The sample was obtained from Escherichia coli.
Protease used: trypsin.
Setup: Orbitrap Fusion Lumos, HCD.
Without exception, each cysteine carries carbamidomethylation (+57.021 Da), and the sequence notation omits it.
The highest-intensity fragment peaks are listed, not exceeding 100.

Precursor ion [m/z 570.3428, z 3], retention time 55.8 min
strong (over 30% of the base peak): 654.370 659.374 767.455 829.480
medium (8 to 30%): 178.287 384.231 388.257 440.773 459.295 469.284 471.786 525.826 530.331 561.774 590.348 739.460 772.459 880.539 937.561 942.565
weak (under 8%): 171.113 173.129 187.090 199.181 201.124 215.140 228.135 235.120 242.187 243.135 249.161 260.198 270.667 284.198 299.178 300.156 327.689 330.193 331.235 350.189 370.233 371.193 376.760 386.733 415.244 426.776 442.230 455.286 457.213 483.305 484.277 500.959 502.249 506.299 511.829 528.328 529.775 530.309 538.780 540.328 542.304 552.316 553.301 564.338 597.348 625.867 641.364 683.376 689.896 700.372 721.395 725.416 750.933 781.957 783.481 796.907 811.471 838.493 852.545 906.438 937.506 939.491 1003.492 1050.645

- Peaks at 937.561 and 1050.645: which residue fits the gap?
  The match is leucine or isoleucine (L/I): gap 113.084, residue mass 113.084.

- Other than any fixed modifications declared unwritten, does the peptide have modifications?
  No, there is none to report.

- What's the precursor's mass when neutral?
  Multiplying (m/z − 1.00728) by 3 gives a neutral mass of 1708.007 Da.

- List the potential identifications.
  {"RGAVVGGGLLGLEAAGALK": "99%"}

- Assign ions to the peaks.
  y(2)	260.198
y(3)	331.235
y(4)	388.257
y(5)	459.295
y(6)	530.331
y(7)	659.374
y(7)++	330.193
y(8)	772.459
y(8)++	386.733
y(9)	829.480
y(9)++	415.244
y(10)	942.565
y(10)++	471.786
y(11)++	528.328
b(5)	483.305
b(6)	540.328
b(6)++	270.667
b(7)	597.348
b(7)++	299.178
b(8)	654.370
b(8)++	327.689
b(9)	767.455
b(10)	880.539
b(10)++	440.773
b(11)	937.561
b(11)++	469.284
b(12)	1050.645
b(12)++	525.826
b(13)++	590.348
b(14)++	625.867
b(16)++	689.896
b(17)++	725.416
b(18)++	781.957
y(2)-H2O	242.187
y(7)-H2O	641.364
y(9)-H2O	811.471
a(9)	739.460
a(10)	852.545
prec-H2O+++	564.338
internal-AV	171.113
internal-LE-CO	215.140
internal-GAV	228.135
internal-LE	243.135
internal-GLL	284.198
internal-GLE	300.156
internal-GLEA	371.193